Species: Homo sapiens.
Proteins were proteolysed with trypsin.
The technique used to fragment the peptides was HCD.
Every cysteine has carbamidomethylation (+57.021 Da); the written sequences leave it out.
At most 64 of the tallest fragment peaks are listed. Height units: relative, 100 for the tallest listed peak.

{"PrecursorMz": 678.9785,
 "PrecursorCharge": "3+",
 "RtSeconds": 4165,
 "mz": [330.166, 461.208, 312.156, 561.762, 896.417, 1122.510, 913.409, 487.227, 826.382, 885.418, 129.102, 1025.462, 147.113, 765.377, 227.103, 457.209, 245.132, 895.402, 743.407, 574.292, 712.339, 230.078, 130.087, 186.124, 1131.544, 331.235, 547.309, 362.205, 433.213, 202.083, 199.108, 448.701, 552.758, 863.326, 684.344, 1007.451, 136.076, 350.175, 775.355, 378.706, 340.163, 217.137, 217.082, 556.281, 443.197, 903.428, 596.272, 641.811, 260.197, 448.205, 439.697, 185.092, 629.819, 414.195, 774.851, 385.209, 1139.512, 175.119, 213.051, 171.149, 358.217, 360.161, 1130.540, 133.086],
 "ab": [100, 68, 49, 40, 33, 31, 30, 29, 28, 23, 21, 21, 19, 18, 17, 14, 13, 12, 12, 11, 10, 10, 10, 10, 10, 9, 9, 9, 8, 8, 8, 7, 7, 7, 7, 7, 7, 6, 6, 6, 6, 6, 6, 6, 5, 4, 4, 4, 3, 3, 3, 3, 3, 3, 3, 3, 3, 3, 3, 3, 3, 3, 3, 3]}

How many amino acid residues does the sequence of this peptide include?
Peptide length = 18 residues.

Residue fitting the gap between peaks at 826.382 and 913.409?
The two peaks differ by 87.027; this matches serine (S), residue mass 87.032.

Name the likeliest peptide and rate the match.
DNTRPGANSPEMW[Dioxidation]SEAIK, 0.90

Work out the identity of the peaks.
[(147.113, "y1"), (260.197, "y2"), (331.235, "y3"), (547.309, "y5"), (765.377, "y6"), (896.417, "y7"), (1025.462, "y8"), (1122.510, "y9"), (561.762, "y9(2+)"), (774.851, "y14(2+)"), (903.428, "y16(2+)"), (230.078, "b2"), (487.227, "b4"), (712.339, "b7"), (826.382, "b8"), (913.409, "b9"), (457.209, "b9(2+)"), (1139.512, "b11"), (129.102, "y1-H2O"), (130.087, "y1-NH3"), (1007.451, "y8-H2O"), (552.758, "y9-H2O(2+)"), (596.272, "y10-H2O(2+)"), (213.051, "b2-NH3"), (895.402, "b9-H2O"), (448.205, "b9-H2O(2+)"), (448.701, "b9-NH3(2+)"), (202.083, "a2"), (684.344, "a7"), (885.418, "a9"), (185.092, "int. SP"), (199.108, "int. PE-CO"), (217.082, "int. SE"), (227.103, "int. PE"), (340.163, "int. PGAN")]

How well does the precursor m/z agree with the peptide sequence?
A theoretical m/z of 678.9777 puts the error at +1.2 ppm.

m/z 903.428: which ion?
m/z 903.428 is assigned as y16(2+), that is, the last 16 residues (TRPGANSPEMWSEAIK), charge 2+.